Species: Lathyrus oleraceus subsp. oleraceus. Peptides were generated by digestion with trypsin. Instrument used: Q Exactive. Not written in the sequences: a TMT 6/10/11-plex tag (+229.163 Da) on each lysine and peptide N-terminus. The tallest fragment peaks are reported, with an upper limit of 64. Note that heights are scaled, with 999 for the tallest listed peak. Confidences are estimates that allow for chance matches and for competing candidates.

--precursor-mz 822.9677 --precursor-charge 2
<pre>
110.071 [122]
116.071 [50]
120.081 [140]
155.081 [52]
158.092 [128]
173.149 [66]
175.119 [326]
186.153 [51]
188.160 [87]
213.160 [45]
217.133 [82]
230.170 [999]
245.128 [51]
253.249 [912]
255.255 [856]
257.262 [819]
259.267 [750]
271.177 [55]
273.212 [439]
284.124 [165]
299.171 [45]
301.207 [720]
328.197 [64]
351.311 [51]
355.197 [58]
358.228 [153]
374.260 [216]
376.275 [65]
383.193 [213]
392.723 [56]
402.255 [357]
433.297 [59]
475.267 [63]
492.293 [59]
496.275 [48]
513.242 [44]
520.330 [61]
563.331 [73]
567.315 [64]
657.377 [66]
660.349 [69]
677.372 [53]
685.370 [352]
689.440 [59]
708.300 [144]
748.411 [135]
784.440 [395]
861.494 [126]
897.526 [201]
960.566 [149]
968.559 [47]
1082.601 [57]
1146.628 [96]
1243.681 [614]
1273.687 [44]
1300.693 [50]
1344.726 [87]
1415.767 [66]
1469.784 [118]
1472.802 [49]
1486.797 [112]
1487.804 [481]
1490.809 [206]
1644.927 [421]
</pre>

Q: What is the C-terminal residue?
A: That is arginine (R).

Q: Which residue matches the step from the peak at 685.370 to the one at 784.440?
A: The spacing of 99.070 matches valine (V), whose residue mass is 99.068.

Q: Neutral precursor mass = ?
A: 1643.921 Da, calculated as (m/z − 1.00728) × 2.

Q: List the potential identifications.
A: ATPGEVLANAFGLR
Est. probability: 99%
Next best: -

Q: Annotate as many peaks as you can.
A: 120.08 Imm-F; 158.09 y1-NH3; 175.12 y1; 230.17 intact tag; 271.18 y2-NH3; 273.21 a1; 284.12 int PGE; 299.17 int LAN; 301.21 b1; 328.20 y3-NH3; 374.26 a2; 383.19 int PGEV; 402.26 b2; 475.27 y4-NH3; 492.29 y4; 496.28 int PGEVL; 563.33 y5; 567.32 int PGEVLA; 657.38 a5; 660.35 y6-NH3; 677.37 y6; 685.37 b5; 748.41 y7; 784.44 b6; 861.49 y8; 897.53 b7; 960.57 y9; 968.56 b8; 1082.60 b9; 1146.63 y11; 1243.68 y12; 1344.73 y13; 1644.93 precursor